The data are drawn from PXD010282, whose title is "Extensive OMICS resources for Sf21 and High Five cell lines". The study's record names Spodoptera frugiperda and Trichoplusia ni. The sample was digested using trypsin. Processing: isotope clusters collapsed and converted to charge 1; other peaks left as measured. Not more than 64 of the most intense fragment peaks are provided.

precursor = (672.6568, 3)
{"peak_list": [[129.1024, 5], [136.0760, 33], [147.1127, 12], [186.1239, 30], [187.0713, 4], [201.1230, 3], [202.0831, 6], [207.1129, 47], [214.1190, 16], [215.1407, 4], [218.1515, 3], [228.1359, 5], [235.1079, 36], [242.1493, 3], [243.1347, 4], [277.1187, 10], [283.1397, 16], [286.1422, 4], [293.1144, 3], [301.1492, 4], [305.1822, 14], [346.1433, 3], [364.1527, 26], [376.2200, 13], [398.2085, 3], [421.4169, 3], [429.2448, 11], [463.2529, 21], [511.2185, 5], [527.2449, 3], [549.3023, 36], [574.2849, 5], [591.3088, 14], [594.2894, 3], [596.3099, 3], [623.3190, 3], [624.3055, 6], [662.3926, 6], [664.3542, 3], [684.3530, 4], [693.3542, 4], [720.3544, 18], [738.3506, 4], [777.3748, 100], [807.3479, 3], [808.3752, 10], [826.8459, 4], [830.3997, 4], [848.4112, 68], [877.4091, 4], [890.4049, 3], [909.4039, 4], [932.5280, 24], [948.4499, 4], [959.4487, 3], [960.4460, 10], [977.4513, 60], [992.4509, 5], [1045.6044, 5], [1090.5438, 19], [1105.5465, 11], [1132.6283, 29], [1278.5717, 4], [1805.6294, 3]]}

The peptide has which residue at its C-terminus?
K = lysine.

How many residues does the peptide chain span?
It has 19 residues.

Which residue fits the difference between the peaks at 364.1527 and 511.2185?
Delta = 147.0658; match: phenylalanine (F) (residue mass 147.0684).

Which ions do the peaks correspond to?
  129.1024 y1-H2O
  136.0760 immonium Y
  147.1127 y1
  187.0713 int GE
  201.1230 y2-NH3
  202.0831 int NS
  207.1129 a2
  215.1407 int TL
  218.1515 y2
  228.1359 int IN
  235.1079 b2
  243.1347 int LE
  277.1187 int EF
  293.1144 int YE
  305.1822 y3
  346.1433 b3-H2O
  364.1527 b3
  376.2200 y4
  463.2529 y5
  511.2185 b4
  574.2849 y6-NH3
  591.3088 y6
  596.3099 a5
  624.3055 b5
  720.3544 y7
  738.3506 b6
  777.3748 y8
  830.3997 y9-H2O
  848.4112 y9
  909.4039 b8-NH3
  959.4487 y10-H2O
  977.4513 y10
  1090.5438 y11

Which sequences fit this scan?
AYEFINSTLEAGEQSASAK
Match confidence: confident
Other candidates: n/a

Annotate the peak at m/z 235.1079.
m/z: 235.1079 | Ion: b2 | Description: the first 2 residues (AY), charge 1+